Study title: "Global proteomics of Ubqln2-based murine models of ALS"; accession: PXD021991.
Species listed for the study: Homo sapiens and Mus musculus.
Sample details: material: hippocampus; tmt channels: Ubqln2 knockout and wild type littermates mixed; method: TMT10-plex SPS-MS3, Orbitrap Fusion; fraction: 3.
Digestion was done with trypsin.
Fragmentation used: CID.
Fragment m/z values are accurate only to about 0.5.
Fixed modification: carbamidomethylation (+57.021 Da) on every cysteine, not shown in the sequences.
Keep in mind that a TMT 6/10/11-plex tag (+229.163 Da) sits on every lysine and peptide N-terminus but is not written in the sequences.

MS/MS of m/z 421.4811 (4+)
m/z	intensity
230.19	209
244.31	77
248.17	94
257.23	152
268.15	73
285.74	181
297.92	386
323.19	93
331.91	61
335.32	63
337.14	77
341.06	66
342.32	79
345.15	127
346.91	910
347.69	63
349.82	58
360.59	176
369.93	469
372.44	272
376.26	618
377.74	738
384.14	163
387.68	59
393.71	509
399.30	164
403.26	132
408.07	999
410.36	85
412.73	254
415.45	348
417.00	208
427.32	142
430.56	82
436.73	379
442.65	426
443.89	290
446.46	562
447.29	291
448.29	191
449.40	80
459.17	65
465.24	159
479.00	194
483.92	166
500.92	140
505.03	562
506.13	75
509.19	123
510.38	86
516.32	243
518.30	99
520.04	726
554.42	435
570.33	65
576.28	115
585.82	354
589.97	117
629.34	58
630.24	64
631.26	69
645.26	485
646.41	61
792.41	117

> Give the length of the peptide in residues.
The peptide has 11 residues.

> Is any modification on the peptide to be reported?
No, none to report.

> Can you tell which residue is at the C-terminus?
K, that is, lysine.

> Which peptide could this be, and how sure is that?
{"DNGEFHALGHK": 0.99}

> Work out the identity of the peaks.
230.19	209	unassigned
244.31	77	unassigned
248.17	94	unassigned
257.23	152	y2++
268.15	73	unassigned
285.74	181	y3++
297.92	386	y6+++
323.19	93	unassigned
331.91	61	unassigned
335.32	63	unassigned
337.14	77	unassigned
341.06	66	unassigned
342.32	79	y4++
345.15	127	b1+
346.91	910	y7+++
347.69	63	unassigned
349.82	58	unassigned
360.59	176	unassigned
369.93	469	unassigned
372.44	272	unassigned
376.26	618	y1+
377.74	738	y5++
384.14	163	unassigned
387.68	59	b5-H2O++
393.71	509	unassigned
399.30	164	unassigned
403.26	132	unassigned
408.07	999	unassigned
410.36	85	unassigned
412.73	254	unassigned
415.45	348	unassigned
417.00	208	parent-H2O++++
427.32	142	unassigned
430.56	82	unassigned
436.73	379	b10+++
442.65	426	unassigned
443.89	290	unassigned
446.46	562	y6++
447.29	291	unassigned
448.29	191	unassigned
449.40	80	unassigned
459.17	65	b2+
465.24	159	b6++
479.00	194	unassigned
483.92	166	unassigned
500.92	140	b7++
505.03	562	unassigned
506.13	75	unassigned
509.19	123	unassigned
510.38	86	unassigned
516.32	243	b3+
518.30	99	unassigned
520.04	726	y7++
554.42	435	unassigned
570.33	65	y3+
576.28	115	unassigned
585.82	354	b9++
589.97	117	unassigned
629.34	58	unassigned
630.24	64	unassigned
631.26	69	unassigned
645.26	485	b4+
646.41	61	b4+ iso1
792.41	117	b5+

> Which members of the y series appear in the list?
y1, y2, y3, y4, y5, y6 and y7.

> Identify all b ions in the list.
b1, b2, b3, b4, b5, b6, b7, b9 and b10.

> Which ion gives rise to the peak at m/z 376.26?
That's y1+ at m/z 376.26, in other words the last residue (K), charge 1+.